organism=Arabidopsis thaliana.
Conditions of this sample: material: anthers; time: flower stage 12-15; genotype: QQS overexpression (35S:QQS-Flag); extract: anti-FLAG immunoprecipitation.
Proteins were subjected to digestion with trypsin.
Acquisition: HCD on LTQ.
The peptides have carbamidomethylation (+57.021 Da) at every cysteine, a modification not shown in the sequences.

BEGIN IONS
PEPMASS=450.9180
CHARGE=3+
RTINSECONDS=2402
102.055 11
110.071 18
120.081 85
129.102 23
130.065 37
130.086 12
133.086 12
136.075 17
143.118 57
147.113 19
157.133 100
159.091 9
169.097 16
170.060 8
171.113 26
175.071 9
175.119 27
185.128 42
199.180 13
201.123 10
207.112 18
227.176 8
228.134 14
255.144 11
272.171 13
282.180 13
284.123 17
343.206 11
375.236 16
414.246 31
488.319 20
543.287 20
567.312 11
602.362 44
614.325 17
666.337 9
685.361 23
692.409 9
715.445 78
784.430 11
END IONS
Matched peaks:
immonium E	102.055
a2	143.118
b2	171.113
y1	175.119
y2-NH3	255.144
y2	272.171
int(PAL)	282.180
int(DPA)	284.123
y3	343.206
y4	414.246
y5	543.287
b6	567.312
y6	614.325
y7	685.361
y8	784.430
Top hit: GLDPALVAAEAAPR
Probability correct: 0.99
Next best: none
Precursor error: +1.4 ppm; Backbone bonds with an ion: 9 of 13; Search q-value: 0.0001; Observed mass: 1349.732 Da; Residues the ladder does not order: G1-L2, D3-L6